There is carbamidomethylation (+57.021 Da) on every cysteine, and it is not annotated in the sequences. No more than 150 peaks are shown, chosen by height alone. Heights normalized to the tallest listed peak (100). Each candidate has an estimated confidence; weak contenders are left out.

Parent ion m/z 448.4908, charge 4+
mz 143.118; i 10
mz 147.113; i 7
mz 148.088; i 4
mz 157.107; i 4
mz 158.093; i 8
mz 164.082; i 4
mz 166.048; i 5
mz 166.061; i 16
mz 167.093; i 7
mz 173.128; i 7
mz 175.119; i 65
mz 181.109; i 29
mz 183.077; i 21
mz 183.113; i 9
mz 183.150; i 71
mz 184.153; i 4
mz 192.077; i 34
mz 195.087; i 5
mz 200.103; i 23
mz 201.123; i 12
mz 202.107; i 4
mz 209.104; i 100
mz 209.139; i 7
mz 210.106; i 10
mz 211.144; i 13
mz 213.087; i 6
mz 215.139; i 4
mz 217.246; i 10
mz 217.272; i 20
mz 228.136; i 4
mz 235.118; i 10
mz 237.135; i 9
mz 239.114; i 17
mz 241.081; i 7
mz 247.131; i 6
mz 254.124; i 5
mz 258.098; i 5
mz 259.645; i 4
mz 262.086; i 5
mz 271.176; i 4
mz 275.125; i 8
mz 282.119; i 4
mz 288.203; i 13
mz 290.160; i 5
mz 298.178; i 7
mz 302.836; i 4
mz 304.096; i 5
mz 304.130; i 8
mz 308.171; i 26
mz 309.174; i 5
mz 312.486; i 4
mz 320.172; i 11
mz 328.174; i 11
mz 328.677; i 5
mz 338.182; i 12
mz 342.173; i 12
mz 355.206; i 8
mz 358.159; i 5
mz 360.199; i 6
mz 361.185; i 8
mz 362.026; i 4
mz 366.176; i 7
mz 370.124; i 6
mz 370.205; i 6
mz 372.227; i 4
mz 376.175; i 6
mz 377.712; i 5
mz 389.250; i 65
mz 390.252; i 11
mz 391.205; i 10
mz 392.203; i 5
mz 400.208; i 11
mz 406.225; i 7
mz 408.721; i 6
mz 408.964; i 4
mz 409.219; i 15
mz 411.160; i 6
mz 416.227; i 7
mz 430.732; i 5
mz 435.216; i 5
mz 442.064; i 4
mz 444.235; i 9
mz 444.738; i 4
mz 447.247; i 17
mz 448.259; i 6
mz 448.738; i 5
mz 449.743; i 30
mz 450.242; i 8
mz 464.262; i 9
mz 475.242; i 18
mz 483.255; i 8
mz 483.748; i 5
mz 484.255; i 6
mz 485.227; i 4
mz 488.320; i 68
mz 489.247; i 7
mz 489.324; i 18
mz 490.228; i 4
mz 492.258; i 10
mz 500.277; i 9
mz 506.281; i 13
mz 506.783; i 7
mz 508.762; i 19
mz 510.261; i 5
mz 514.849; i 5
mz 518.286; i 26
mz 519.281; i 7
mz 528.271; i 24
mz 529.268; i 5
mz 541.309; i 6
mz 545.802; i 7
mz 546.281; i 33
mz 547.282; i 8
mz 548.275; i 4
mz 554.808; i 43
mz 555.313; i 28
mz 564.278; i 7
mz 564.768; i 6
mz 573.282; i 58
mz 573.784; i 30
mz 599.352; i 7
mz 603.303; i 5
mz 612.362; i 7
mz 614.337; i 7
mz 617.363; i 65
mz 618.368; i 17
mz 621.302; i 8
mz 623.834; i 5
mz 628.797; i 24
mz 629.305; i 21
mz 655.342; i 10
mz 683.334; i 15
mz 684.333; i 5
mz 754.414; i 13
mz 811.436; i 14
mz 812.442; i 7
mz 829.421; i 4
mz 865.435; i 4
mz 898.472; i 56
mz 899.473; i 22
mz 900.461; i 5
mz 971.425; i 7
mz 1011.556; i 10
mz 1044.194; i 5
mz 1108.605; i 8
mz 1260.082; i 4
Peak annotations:
175.119	y1
288.203	y2
389.250	y3
488.320	y4
617.363	y5
754.414	y6
377.712	y6^2+
811.436	y7
406.225	y7^2+
898.472	y8
1011.556	y9
506.281	y9^2+
1108.605	y10
554.808	y10^2+
370.205	y10^3+
430.732	y15^4+
209.104	b2
308.171	b3
409.219	b4
546.281	b5
683.334	b6
342.173	b6^2+
392.203	b11^3+
435.216	b12^3+
157.107	y1-18
158.093	y1-17
271.176	y2-17
372.227	y3-17
599.352	y5-18
545.802	y10-18^2+
614.337	y11-18^2+
290.160	b3-18
391.205	b4-18
528.271	b5-18
510.261	b10-18^2+
181.109	a2
518.286	a5
655.342	a6
444.235	prec-17^4+
167.093	internal GH-28
173.128	internal VT-28
183.113	internal VT-18
183.150	internal PI-28
195.087	internal GH
201.123	internal VT
209.139	internal HV-28
211.144	internal PI
215.139	internal TL
235.118	internal HP
237.135	internal HV
239.114	internal TH
247.131	internal HH-28
275.125	internal HH
282.119	internal SGH
298.178	internal PIS
320.172	internal HVT-18
338.182	internal HVT
358.159	internal THH-18
366.176	internal HEV
376.175	internal THH
411.160	internal SGHE
475.242	internal HVTH
492.258	internal PISGH
621.302	internal PISGHE
184.153	internal PI-28 iso1
210.106	b2 iso1
309.174	b3 iso1
390.252	y3 iso1
489.324	y4 iso1
506.783	y9^2+ iso1
547.282	b5 iso1
555.313	y10^2+ iso1
618.368	y5 iso1
684.333	b6 iso1
812.442	y7 iso1
899.473	y8 iso1
Putative IDs:
1. AHVTHHPISGHEVTLR 99%
Modifications: none
Monoisotopic mass: 1789.9336 Da
Explained intensity: 65%
Bonds covered: 15 of 15
Protein's organism: Bos taurus

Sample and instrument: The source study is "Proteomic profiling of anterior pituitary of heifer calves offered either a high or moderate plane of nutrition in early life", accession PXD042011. The sample was obtained from Bos taurus. The sample: material: anterior pituitary; time: 21 weeks of age. Digest: trypsin. Instrument: Q Exactive HF (fragmentation by HCD).